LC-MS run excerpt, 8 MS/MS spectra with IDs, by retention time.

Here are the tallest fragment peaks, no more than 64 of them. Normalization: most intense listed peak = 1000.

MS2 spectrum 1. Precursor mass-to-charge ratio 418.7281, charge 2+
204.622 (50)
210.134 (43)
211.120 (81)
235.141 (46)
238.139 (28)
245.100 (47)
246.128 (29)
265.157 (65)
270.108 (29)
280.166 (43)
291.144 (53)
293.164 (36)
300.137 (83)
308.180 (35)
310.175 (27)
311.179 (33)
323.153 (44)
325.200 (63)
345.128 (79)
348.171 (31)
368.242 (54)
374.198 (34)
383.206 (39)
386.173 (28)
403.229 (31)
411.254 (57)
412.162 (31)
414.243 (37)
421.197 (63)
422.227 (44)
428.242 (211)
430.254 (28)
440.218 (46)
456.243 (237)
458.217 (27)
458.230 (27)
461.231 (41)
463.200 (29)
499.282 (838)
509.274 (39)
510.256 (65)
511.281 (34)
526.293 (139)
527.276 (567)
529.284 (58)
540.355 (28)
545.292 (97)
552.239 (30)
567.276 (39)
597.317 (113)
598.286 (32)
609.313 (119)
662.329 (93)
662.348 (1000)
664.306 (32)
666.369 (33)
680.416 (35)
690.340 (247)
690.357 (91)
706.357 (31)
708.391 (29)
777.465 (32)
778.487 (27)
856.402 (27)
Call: ARPMAYK
Reliability: confident, 98%
Observed mass: 835.442 Da
Fragment assignments: b2-H2O (210.134) | b2-NH3 (211.120) | int(PMA) (300.137) | y2 (310.175) | b3 (325.200) | y6++ (383.206) | a4 (428.242) | b4 (456.243) | int(PMAY) (463.200) | a5 (499.282) | b5-H2O (509.274) | b5-NH3 (510.256) | b5 (527.276) | y5 (609.313) | a6 (662.348) | b6 (690.340)

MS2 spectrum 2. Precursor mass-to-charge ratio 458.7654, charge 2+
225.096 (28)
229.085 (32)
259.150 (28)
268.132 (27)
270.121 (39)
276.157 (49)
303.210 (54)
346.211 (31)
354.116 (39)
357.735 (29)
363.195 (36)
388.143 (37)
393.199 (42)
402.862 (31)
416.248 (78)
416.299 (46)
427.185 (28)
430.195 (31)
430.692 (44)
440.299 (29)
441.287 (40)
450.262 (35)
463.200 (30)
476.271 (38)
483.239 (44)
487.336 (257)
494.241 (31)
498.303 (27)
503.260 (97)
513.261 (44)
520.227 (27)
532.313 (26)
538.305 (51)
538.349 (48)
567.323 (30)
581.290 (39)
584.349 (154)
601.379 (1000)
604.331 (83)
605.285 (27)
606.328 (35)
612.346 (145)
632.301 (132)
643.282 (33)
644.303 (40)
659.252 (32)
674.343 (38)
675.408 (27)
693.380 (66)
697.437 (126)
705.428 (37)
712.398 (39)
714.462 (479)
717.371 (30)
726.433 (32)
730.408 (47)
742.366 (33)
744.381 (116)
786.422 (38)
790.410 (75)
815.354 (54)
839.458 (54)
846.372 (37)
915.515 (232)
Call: SDINALKR
Reliability: confident, 99%
Observed mass: 915.516 Da
Fragment assignments: y6++ (357.735) | b7-NH3++ (363.195) | y3 (416.299) | b4 (430.195) | y4 (487.336) | y5-NH3 (584.349) | y5 (601.379) | y6-NH3 (697.437) | y6 (714.462)

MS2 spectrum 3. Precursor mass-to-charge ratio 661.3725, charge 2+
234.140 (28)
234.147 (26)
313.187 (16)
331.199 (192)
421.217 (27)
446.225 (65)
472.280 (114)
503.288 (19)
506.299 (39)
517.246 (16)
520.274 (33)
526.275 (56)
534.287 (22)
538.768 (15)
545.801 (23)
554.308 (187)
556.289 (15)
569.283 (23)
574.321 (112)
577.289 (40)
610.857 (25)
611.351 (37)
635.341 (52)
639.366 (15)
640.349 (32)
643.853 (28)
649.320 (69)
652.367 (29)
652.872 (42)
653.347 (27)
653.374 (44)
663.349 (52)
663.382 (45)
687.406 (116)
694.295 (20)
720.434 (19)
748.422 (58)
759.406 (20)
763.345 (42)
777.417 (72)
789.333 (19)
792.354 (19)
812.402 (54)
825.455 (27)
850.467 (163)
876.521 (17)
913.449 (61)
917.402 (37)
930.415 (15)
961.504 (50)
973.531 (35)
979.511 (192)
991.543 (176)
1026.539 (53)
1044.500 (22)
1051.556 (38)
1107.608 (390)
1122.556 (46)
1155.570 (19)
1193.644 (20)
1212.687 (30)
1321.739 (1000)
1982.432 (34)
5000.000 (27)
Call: TLKEYLKDPSK
Reliability: confident, 99%
Observed mass: 1320.730 Da
Fragment assignments: y2 (234.147) | y3-H2O (313.187) | y3 (331.199) | y4 (446.225) | b4 (472.280) | int(YLKD) (520.274) | y9++ (554.308) | y5 (574.321) | b5 (635.341) | prec-H2O++ (652.367) | prec-H2O++ 13C (652.872) | prec-H2O++ 13C2 (653.374) | y6 (687.406) | a6 (720.434) | b6 (748.422) | y7 (850.467) | b7 (876.521) | y8-H2O (961.504) | b8-H2O (973.531) | y8 (979.511) | b8 (991.543) | y9 (1107.608) | prec (1321.739)

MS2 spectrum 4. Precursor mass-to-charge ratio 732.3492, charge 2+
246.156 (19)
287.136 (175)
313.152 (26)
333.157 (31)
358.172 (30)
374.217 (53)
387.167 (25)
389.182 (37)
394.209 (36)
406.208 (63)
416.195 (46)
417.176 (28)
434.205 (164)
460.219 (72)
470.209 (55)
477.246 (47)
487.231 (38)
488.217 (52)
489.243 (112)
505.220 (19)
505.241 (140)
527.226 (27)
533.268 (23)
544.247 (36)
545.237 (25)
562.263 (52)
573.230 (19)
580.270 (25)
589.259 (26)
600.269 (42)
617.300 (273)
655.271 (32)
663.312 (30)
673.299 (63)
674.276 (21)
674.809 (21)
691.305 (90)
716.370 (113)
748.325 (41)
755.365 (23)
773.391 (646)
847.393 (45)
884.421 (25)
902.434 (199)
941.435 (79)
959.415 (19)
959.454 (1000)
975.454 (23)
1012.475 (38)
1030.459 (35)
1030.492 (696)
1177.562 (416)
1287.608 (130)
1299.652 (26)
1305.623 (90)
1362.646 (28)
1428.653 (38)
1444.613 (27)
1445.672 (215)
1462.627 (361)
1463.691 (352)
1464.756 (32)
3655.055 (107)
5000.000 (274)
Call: TGQFAGDGVQEQAR
Reliability: confident, 99%
Observed mass: 1462.684 Da
Fragment assignments: y2 (246.156) | b3 (287.136) | int(GQF) (333.157) | y3 (374.217) | y7++ (394.209) | a4 (406.208) | b4-H2O (416.195) | b4-NH3 (417.176) | b4 (434.205) | a5 (477.246) | b5-H2O (487.231) | b5-NH3 (488.217) | b5 (505.241) | b6-H2O (544.247) | b6-NH3 (545.237) | b6 (562.263) | y8-H2O (884.421) | y8 (902.434) | y9 (959.454) | y10-H2O (1012.475) | y10 (1030.492) | y11 (1177.562) | y12-H2O (1287.608) | y12 (1305.623) | y13 (1362.646) | prec (1463.691)

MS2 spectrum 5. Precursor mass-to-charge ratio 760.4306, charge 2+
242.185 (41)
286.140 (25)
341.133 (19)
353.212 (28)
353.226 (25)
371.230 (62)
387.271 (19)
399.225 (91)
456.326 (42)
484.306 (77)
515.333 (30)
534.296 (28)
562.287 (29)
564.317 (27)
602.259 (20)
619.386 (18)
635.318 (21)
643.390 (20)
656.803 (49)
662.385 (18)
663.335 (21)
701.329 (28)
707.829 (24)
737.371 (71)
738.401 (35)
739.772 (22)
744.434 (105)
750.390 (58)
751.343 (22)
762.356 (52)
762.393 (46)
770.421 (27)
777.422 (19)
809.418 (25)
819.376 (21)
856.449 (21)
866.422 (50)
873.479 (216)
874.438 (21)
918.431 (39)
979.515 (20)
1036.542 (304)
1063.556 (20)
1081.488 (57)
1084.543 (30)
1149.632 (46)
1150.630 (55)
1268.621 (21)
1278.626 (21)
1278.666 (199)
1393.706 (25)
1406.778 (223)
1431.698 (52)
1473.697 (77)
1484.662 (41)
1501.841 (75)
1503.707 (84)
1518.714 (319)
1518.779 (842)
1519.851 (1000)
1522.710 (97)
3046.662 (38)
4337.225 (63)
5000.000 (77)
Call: IKEIYETQQIVR
Reliability: confident, 99%
Observed mass: 1518.847 Da
Fragment assignments: b2 (242.185) | b3-H2O (353.212) | b3 (371.230) | y3 (387.271) | b4 (484.306) | y4 (515.333) | int(KEIY) (534.296) | y5 (643.390) | y6 (744.434) | y7-NH3 (856.449) | y7 (873.479) | y8 (1036.542) | y9 (1149.632) | y9 13C (1150.630) | y10 (1278.666) | y11 (1406.778) | prec (1519.851)

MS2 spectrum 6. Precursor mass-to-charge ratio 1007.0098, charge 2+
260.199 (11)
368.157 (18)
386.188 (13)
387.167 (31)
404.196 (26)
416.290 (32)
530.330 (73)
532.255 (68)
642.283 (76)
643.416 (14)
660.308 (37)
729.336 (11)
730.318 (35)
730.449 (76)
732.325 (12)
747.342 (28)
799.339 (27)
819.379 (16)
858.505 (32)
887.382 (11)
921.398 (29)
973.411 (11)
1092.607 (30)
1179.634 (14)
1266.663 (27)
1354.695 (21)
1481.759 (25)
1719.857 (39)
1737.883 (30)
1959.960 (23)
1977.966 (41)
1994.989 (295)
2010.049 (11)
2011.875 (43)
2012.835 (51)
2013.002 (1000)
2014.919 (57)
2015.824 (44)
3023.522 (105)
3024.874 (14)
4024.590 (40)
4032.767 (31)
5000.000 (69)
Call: QFQQQSSSSFQSINGVLK
Reliability: confident, 99%
Observed mass: 2012.005 Da
Fragment assignments: y2 (260.199) | b3-H2O (386.188) | b3-NH3 (387.167) | b3 (404.196) | y4 (416.290) | y5 (530.330) | b4 (532.255) | y6 (643.416) | b5 (660.308) | b6-H2O (729.336) | b6-NH3 (730.318) | y7 (730.449) | b6 (747.342) | y8 (858.505) | b8 (921.398) | y10 (1092.607) | y11 (1179.634) | y12 (1266.663) | y14 (1481.759) | y16-H2O (1719.857) | y16 (1737.883) | prec (2013.002)

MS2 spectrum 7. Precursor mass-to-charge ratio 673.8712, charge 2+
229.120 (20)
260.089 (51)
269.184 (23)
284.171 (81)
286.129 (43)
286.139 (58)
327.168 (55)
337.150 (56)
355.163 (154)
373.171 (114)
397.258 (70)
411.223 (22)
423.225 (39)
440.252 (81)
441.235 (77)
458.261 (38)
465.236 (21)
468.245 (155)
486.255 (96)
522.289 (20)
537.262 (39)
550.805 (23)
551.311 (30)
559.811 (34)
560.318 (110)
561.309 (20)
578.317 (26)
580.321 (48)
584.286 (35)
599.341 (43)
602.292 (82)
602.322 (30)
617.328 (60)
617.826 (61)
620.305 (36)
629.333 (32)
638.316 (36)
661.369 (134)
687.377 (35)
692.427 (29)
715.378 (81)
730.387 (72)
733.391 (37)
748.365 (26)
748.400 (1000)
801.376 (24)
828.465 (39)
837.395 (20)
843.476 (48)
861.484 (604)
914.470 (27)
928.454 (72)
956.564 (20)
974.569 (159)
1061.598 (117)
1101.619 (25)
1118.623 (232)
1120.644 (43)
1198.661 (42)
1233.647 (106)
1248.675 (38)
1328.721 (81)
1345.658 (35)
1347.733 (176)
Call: LDGSLISTYLHK
Reliability: confident, 99%
Observed mass: 1345.728 Da
Fragment assignments: b2 (229.120) | int(DGS) (260.089) | y2 (284.171) | b3 (286.139) | b4-H2O (355.163) | b4 (373.171) | y3 (397.258) | a5 (458.261) | int(ISTY) (465.236) | b5-H2O (468.245) | b5 (486.255) | y10-H2O++ (550.805) | y10-H2O++ 13C (551.311) | y10++ (559.811) | y4 (560.318) | b6 (599.341) | y11++ (617.328) | y11++ 13C (617.826) | y5 (661.369) | y6-H2O (730.387) | y6 (748.400) | y7-H2O (843.476) | y7 (861.484) | y8-H2O (956.564) | y8 (974.569) | y9 (1061.598) | y10 (1118.623) | y11 (1233.647)

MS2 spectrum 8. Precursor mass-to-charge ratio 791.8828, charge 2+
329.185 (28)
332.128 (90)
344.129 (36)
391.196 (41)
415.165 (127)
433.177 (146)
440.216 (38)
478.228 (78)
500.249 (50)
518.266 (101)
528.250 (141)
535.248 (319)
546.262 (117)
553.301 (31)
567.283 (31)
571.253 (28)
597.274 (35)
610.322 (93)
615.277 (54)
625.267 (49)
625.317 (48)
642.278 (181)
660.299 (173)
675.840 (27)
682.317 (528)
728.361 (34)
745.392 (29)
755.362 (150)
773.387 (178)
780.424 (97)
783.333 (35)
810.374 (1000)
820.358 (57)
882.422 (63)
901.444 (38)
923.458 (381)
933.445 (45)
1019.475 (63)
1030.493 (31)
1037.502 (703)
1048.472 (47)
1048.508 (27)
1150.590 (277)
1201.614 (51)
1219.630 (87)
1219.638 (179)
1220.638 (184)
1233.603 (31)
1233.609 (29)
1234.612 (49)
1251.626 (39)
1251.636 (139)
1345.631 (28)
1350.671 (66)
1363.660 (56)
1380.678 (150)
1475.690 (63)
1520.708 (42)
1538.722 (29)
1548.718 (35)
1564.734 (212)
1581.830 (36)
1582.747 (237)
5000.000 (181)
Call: AMETLNIQFGSTDR
Reliability: confident, 99%
Observed mass: 1581.751 Da
Fragment assignments: int(TLN) (329.185) | b3 (332.128) | y3 (391.196) | b4-H2O (415.165) | b4 (433.177) | y4 (478.228) | a5 (518.266) | b5-H2O (528.250) | y5 (535.248) | b5 (546.262) | y10-NH3++ (567.283) | b6 (660.299) | y6 (682.317) | a7 (745.392) | b7 (773.387) | y7 (810.374) | b8 (901.444) | y8 (923.458) | y9 (1037.502) | b9 (1048.508) | y10 (1150.590) | y11-NH3 (1234.612) | y11 (1251.636) | y12-NH3 (1363.660) | y12 (1380.678) | prec (1582.747)

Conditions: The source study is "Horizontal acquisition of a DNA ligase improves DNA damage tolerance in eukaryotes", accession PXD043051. The sample analysed here came from Adineta vaga. The sample: material: whole animal soluble protein extract. The enzyme used for digestion was trypsin. Acquisition was done on timsTOF Pro.